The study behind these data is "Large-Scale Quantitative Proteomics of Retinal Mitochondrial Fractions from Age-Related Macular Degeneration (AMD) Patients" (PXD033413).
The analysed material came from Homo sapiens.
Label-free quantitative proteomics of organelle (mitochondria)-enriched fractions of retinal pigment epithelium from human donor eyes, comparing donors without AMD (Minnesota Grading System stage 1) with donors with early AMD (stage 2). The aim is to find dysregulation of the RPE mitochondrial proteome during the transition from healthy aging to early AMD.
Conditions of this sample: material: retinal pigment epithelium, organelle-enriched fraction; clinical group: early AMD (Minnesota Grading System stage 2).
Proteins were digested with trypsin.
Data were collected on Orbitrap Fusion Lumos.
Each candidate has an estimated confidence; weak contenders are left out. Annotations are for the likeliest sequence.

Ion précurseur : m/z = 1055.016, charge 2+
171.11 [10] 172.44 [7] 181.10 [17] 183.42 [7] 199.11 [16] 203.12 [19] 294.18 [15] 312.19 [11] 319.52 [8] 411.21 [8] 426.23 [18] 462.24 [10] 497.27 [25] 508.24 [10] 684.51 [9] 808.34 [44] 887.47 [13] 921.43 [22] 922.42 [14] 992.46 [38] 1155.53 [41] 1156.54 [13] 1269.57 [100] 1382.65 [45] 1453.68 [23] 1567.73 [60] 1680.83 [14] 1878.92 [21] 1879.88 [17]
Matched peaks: 508.24 is y4+, 808.34 is y7+, 921.43 is y8+, 992.46 is y9+, 1155.53 is y10+, 1269.57 is y11+, 1382.65 is y12+, 1453.68 is y13+, 1567.73 is y14+, 1680.83 is y15+, 1878.92 is y17+, 411.21 is b4-H2O+, 203.12 is a2+, 171.11 is internal LG, 181.10 is internal PT-H2O, 199.11 is internal PT, 294.18 is internal PTI-H2O, 312.19 is internal PTI, 426.23 is internal PTIN, 497.27 is internal PTINA
Interpretation: MVPTINAINYALGNEMVCR
P(correct): 99%
Lower-ranked matches: none
Formula: C90H149N25O27S3 | Calculated mass: 2108.0217 Da | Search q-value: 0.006 | Source protein: RPE-retinal G protein-coupled receptor (RGR, P47804) | Organism: Homo sapiens | Neutral mass: 2108.017 Da | Order not fixed by the main ion series: M1-V2, P3-T4, G13-E15, M16-R19